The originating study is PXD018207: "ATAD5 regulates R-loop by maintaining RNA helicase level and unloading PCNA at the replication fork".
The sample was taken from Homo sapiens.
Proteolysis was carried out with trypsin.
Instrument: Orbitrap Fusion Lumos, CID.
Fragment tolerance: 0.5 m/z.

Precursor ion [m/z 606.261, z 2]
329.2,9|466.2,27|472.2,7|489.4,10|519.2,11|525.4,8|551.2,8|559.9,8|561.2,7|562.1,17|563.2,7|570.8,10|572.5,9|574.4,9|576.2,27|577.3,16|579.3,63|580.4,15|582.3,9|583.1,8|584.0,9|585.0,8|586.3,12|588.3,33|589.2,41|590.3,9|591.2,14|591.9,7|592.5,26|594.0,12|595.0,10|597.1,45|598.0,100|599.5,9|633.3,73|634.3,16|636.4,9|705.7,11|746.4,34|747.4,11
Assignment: SLC(triox)NLGSC(cam)GPR, good, 85%
Bonds covered: 5 of 10; From protein: Keratin, type II cuticular Hb5 (KRT85, P78386); Protein positions: 55-65; Precursor neutral mass: 1210.507 Da
Matched peaks:
y6 633.3
b5 579.3
prec-H2O(2+) 597.1
y7 746.4
b4 466.2
y5 576.2
y6 13C 634.3
b5 13C 580.4
y7 13C 747.4
y4 489.4
y3 329.2
b6 636.4
a5 551.2
b5-H2O 561.2
y4-NH3 472.2